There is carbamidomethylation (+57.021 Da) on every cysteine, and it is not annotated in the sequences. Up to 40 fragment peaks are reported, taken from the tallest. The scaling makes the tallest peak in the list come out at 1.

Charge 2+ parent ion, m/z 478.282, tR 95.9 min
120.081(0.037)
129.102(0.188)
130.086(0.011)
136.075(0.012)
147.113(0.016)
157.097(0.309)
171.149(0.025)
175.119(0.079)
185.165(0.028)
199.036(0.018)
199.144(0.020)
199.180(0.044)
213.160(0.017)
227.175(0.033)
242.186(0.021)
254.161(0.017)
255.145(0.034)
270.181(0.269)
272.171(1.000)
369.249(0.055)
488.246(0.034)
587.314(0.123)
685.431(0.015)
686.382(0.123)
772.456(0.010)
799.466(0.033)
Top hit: [Carbamyl]-LLVVTDPR
Reliability: 0.90
Modified residues: carbamylation on the N-terminus
Share of listed intensity explained: 92%
Cleavages seen: 6 of 7
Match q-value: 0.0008
Measured neutral mass: 954.549 Da
Residues the ladder does not order: T5-D6
Fragment assignments:
120.081(0.037) ?
129.102(0.188) a1
130.086(0.011) ?
136.075(0.012) ?
147.113(0.016) ?
157.097(0.309) b1
171.149(0.025) internal VV-CO
175.119(0.079) y1
185.165(0.028) internal LV-CO
199.036(0.018) ?
199.144(0.020) internal VV
199.180(0.044) ?
213.160(0.017) internal LV
227.175(0.033) ?
242.186(0.021) a2
254.161(0.017) y2-H2O
255.145(0.034) y2-NH3
270.181(0.269) b2
272.171(1.000) y2
369.249(0.055) b3
488.246(0.034) y4
587.314(0.123) y5
685.431(0.015) ?
686.382(0.123) y6
772.456(0.010) ?
799.466(0.033) y7

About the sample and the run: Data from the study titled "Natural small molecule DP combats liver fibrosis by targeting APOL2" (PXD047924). In terms of species, the sample is from Homo sapiens. Experimental condition: strain: LX-2; material: hepatic stellate cells (live-cell labeling); comparison: 20 µM DP-PT probe versus 20 µM DP-PT probe plus 100 µM DP. The sample was digested using trypsin. The mass spectrometer used was Q Exactive, with HCD as the fragmentation method.